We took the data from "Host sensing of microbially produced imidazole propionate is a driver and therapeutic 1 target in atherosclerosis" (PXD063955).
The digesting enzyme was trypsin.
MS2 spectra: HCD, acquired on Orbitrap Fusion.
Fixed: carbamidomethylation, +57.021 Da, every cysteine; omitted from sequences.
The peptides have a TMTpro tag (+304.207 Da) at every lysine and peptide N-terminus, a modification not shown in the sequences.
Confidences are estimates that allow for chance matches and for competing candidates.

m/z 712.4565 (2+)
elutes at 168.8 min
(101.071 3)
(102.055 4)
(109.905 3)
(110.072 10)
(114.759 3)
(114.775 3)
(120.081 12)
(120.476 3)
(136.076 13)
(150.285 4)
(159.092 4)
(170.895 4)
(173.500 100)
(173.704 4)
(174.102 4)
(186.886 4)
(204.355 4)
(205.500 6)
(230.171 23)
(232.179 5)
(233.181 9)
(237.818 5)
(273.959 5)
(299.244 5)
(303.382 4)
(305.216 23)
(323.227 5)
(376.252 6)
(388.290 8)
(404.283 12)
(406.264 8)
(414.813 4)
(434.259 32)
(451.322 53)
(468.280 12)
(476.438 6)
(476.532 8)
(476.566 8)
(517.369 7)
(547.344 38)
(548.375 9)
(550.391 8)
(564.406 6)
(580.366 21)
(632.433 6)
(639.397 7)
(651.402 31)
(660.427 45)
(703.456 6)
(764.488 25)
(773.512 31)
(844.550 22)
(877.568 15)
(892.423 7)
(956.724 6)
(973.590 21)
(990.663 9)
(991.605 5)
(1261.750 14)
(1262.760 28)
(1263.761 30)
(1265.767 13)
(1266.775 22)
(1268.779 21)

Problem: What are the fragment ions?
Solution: immonium E 102.06, intact tag 305.22, a(1) 406.26, b(1) 434.26, y(1) 451.32, b(2) 547.34, y(2) 580.37, a(3) 632.43, y(3) 651.40, b(3) 660.43, prec-H2O^2+ 703.46, y(4) 764.49, b(4) 773.51, b(5) 844.55, y(5) 877.57, b(6) 973.59, y(6) 990.66

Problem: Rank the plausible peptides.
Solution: {"ELLLAEK": "98%"}